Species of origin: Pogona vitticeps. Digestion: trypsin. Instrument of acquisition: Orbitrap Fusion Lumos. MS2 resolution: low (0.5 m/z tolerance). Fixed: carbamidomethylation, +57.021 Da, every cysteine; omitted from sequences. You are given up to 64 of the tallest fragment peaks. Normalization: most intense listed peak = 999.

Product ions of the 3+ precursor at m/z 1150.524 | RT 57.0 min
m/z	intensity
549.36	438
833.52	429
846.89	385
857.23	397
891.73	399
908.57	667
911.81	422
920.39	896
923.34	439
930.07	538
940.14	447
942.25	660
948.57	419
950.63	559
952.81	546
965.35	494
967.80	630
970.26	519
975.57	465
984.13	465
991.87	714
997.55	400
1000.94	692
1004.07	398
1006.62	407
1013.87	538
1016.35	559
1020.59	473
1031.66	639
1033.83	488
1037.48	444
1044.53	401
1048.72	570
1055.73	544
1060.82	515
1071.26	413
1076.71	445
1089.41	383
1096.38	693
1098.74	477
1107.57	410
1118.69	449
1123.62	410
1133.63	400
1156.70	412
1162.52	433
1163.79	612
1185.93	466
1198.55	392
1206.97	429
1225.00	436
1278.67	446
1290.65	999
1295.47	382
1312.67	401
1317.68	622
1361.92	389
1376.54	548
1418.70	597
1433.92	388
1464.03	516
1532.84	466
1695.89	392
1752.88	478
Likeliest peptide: LGTEKCDDTSMSLQMGYNQGANQSGQVFGLGR
Reliability: 90%
Neutral mass: 3448.550 Da
Stretches of unproven order: L1-T9, M11-L13, Q14-M15, G20-A21, G25-V27, F28-R32
Identified fragments:
| m/z | ion |
|---|---|
| 549.36 | y5 |
| 833.52 | y8 |
| 920.39 | y9 |
| 1048.72 | y10 |
| 1162.52 | y11 |
| 1290.65 | y13 |
| 1418.70 | y14 |
| 1532.84 | y15 |
| 1695.89 | y16 |
| 1752.88 | y17 |
| 1006.62 | y19^2 |
| 1020.59 | b9 |
| 1107.57 | b10 |
| 1016.35 | b18^2 |